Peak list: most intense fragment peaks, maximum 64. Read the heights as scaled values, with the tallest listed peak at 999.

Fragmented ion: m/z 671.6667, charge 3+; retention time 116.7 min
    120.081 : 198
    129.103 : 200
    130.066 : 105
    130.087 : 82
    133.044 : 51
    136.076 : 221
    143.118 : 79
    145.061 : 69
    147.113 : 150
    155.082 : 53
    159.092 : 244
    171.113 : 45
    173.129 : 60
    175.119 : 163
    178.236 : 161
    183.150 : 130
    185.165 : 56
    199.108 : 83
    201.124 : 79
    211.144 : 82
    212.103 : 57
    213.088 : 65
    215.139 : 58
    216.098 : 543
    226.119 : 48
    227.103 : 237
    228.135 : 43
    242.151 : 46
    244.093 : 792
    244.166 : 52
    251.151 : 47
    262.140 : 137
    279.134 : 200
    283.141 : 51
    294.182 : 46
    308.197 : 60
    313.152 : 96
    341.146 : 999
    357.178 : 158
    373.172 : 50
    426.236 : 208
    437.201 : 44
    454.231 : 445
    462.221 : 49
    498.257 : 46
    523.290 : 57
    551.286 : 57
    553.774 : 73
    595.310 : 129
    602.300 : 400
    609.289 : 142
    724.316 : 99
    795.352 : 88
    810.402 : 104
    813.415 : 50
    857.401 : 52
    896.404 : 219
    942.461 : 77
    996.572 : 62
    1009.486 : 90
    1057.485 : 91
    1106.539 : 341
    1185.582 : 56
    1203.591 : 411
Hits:
1) [Carbamidomethyl]-DAIPENLPPLTADFAEDK (confidence 70%)
Precursor neutral mass: 2011.978 Da
Annotation: 120.08 (imm. F), 129.10 (y_1-H2O), 130.09 (y_1-NH3), 145.06 (a_1), 147.11 (y_1), 183.15 (int IP-CO), 199.11 (int PE-CO), 211.14 (int IP), 215.14 (int LT), 216.10 (a_2), 227.10 (int PE), 228.14 (int NL), 244.09 (b_2), 262.14 (y_2), 308.20 (int LPP), 341.15 (int PEN), 357.18 (b_3), 373.17 (y_3-H2O), 426.24 (a_4), 454.23 (b_4), 462.22 (y_4), 498.26 (int PLTAD), 551.29 (int PENLP), 553.77 (y_10++), 595.31 (int PPLTAD), 602.30 (y_11++), 609.29 (y_5), 724.32 (y_6), 795.35 (y_7), 810.40 (b_7), 896.40 (y_8), 1009.49 (y_9), 1106.54 (y_10), 1185.58 (y_11-H2O), 1203.59 (y_11)

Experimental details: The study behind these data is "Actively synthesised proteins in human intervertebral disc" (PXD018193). Organism(s): Homo sapiens. Experimental condition: material: nucleus pulposus; treatment: ex vivo explant culture with heavy arginine and lysine in hypoxia (1% oxygen); time: 7 days; medium: arginine- and lysine-free alpha-MEM with 10% dialysed FBS, Arg6 and Lys4. Peptides were generated by digestion with trypsin. How were the spectra acquired? On Orbitrap Fusion Lumos, using HCD.